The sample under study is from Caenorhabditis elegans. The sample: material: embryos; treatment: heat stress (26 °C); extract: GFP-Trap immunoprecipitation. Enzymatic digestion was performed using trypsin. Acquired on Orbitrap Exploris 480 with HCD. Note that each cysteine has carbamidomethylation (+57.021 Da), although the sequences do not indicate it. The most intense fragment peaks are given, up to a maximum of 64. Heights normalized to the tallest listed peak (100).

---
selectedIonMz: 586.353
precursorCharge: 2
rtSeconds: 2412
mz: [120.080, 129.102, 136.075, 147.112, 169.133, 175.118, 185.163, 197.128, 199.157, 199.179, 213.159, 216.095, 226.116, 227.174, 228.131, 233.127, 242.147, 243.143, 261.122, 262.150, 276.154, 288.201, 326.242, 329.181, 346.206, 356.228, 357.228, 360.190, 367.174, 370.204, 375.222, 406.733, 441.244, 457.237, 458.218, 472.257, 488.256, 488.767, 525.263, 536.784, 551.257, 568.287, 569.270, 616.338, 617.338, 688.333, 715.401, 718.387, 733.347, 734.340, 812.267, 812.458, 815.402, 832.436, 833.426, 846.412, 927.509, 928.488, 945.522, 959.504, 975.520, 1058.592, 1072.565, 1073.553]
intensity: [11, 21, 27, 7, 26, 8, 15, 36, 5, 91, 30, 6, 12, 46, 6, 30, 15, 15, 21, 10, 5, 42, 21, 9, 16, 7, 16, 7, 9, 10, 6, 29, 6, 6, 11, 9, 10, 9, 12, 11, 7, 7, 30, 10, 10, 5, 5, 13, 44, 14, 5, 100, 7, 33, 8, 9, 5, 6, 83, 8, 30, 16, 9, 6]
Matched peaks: 129.102 = y1-H2O, 147.112 = y1, 199.179 = a2, 227.174 = b2, 276.154 = y2, 329.181 = int LNT, 375.222 = y3, 458.218 = int LNTE, 718.387 = y6, 815.402 = y7-NH3, 832.436 = y7, 927.509 = y8-H2O, 928.488 = y8-NH3, 945.522 = y8, 1058.592 = y9
Top candidate: IILNTELVEK, probability 0.99
Modified residues: none
Chemical formula: C53H94N12O17
Calculated mass: 1170.6860 Da
Explained intensity: 31%
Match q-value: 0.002
Organism: Caenorhabditis elegans
Precursor neutral mass: 1170.691 Da
Order not shown by the fragments: T5-L7